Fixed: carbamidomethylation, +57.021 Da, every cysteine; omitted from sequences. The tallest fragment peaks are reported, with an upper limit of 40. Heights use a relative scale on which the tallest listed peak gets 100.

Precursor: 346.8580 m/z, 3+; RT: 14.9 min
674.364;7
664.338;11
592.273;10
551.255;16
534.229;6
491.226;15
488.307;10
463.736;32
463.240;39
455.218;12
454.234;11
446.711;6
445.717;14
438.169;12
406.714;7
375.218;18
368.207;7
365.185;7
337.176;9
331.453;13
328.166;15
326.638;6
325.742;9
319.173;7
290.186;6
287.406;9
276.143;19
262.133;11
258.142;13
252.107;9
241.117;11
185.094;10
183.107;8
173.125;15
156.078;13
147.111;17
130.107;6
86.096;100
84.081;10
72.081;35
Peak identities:
m/z 147.111: y1
m/z 375.218: y3
m/z 488.307: y4
m/z 674.364: y6
m/z 463.240: y8++
m/z 551.255: b5
m/z 664.338: b6
m/z 258.142: y2-H2O
m/z 454.234: y8-H2O++
m/z 534.229: b5-NH3
m/z 252.107: internal NH
m/z 438.169: internal NHGE
m/z 72.081: imm V
m/z 84.081: imm K-NH3
m/z 86.096: imm L/I
Best candidate: LNHGELVEK, probability 0.99
Mods: none
Mass error: +1.5 ppm
Neutral mass: 1037.552 Da
Order not shown by the fragments: N2-H3, G4-E5, V7-E8

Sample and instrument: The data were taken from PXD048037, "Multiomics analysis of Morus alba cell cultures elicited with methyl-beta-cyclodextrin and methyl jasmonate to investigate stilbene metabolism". The specimen is from Morus alba. Sample details: material: suspension culture cells; extract: total protein, phenol extraction, tryptic digest; time: 72 h. Cleaved with trypsin. Peptides were fragmented with CID and the spectra were recorded on 6550 iFunnel Q-TOF LC/MS.